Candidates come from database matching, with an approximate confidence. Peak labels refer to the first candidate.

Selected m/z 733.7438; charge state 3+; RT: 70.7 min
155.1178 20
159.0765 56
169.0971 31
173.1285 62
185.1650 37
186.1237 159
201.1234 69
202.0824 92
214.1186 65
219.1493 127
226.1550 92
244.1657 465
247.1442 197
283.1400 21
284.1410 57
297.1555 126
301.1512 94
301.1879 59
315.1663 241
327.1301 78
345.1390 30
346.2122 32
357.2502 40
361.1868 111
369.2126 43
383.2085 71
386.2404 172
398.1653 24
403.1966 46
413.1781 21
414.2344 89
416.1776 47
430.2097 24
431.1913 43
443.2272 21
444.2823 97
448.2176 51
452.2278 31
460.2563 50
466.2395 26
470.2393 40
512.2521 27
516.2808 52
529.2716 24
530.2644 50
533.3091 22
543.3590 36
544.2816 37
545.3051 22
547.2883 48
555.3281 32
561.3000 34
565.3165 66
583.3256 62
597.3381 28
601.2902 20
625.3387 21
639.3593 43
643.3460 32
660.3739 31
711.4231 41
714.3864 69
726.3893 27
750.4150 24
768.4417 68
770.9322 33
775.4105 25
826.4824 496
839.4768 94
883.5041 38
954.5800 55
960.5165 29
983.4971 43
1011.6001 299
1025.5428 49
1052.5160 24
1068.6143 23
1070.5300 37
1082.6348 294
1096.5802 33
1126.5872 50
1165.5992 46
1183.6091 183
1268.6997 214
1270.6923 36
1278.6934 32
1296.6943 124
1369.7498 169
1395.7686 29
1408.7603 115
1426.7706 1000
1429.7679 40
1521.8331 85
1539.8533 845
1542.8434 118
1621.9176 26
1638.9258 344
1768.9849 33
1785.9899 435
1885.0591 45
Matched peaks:
244.1657 y2
357.2502 y3
444.2823 y4
826.4824 y7
954.5800 y8
1011.6001 y9
1082.6348 y10
1268.6997 y11
1369.7498 y12
1426.7706 y13
1539.8533 y14
1638.9258 y15
1785.9899 y16
1885.0591 y17
201.1234 b2
315.1663 b3
414.2344 b4
561.3000 b5
660.3739 b6
226.1550 y2-H2O
711.4231 y6-H2O
533.3091 y10-NH3++
1408.7603 y13-H2O
1521.8331 y14-H2O
297.1555 b3-H2O
544.2816 b5-NH3
643.3460 b6-NH3
173.1285 a2
386.2404 a4
159.0765 int(GT)
186.1237 int(GK)
202.0824 int(SN)
214.1186 int(NV)
219.1493 int(VF-CO)
247.1442 int(VF)
283.1400 int(SNV-H2O)
284.1410 int(PW)
301.1512 int(SNV)
327.1301 int(GTE[+57.0215]-H2O)
345.1390 int(GTE[+57.0215])
346.2122 int(VFV)
361.1868 int(NVF)
383.2085 int(PWV)
416.1776 int(GTE[+57.0215]A)
443.2272 int(E[+57.0215]AGK)
448.2176 int(SNVF)
460.2563 int(NVFV)
470.2393 int(PWVS)
583.3256 int(PWVSL)
Proposed sequence: LSNVFVIGTE[+57.0215]AGKPWVSLPK
Match confidence: 90%
Close rivals: none
Mods: carbamidomethylation on E10; Molecular formula: C103H163N25O28; Monoisotopic mass: 2198.2099 Da; Intensity explained: 77%; Precursor neutral mass: 2198.210 Da

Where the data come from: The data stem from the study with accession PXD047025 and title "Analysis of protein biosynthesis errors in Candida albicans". The analysed material came from Candida albicans. Sample details: strain: T0; genotype: wild type; material: cells; medium: YPD; time: exponential phase (OD 1.0-1.5). Protease for the digest: trypsin. Note that the instrument was Q Exactive.